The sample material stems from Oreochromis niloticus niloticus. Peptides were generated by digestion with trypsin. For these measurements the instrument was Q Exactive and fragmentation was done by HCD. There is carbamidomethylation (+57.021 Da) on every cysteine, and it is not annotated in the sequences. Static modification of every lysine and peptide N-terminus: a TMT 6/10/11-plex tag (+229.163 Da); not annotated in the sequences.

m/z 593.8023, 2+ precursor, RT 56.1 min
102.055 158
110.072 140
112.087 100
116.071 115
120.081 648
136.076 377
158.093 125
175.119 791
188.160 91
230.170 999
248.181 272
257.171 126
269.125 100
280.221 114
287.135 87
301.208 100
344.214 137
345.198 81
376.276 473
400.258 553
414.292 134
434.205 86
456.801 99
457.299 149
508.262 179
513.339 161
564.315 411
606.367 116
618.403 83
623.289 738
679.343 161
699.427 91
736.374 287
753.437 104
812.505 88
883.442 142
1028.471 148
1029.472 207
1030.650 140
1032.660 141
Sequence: YDDIFER
Chance of being right: 0.99
Mods: only the fixed ones
Formula: C51[13C]4H80N11[15N]O17
Monoisotopic mass: 1185.5869 Da
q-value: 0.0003
Neutral mass: 1185.590 Da
Stretches of unproven order: Y1-D2
Peak labels: immonium E = 102.055, immonium R-17 = 112.087, immonium F = 120.081, immonium Y = 136.076, y1-17 = 158.093, y1 = 175.119, intact tag = 230.170, y2-17 = 287.135, y3-17 = 434.205, b2 = 508.262, y4 = 564.315, b3 = 623.289, y5 = 679.343, b4 = 736.374, b5 = 883.442